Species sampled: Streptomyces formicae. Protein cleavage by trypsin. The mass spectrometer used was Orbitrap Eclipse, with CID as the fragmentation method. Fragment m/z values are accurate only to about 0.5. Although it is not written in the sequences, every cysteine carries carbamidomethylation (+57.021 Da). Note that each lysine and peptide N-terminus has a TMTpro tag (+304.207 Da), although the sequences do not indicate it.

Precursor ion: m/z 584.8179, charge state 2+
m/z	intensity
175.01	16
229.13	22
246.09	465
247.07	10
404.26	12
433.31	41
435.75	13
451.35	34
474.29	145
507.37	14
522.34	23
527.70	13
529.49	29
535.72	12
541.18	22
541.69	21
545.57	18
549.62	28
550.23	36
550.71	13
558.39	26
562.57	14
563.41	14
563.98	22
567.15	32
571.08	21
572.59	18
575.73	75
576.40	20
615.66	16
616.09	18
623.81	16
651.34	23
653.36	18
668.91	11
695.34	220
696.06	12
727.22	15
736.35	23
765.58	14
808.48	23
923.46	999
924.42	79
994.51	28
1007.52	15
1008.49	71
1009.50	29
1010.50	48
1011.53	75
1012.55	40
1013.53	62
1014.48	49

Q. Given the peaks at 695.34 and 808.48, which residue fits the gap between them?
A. A gap of 113.14 fits leucine or isoleucine (L/I), residue mass 113.08.

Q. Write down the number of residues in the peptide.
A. It contains 7 residues.

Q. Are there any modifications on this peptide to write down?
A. None to report.

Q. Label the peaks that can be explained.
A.
229.13 → y2-17
246.09 → y2
433.31 → b1
474.29 → y4
695.34 → b3
736.35 → y6
808.48 → b4
923.46 → b5
924.42 → b5 13C
994.51 → b6

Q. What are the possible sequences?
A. QFDLDAR
ID confidence: high, 99%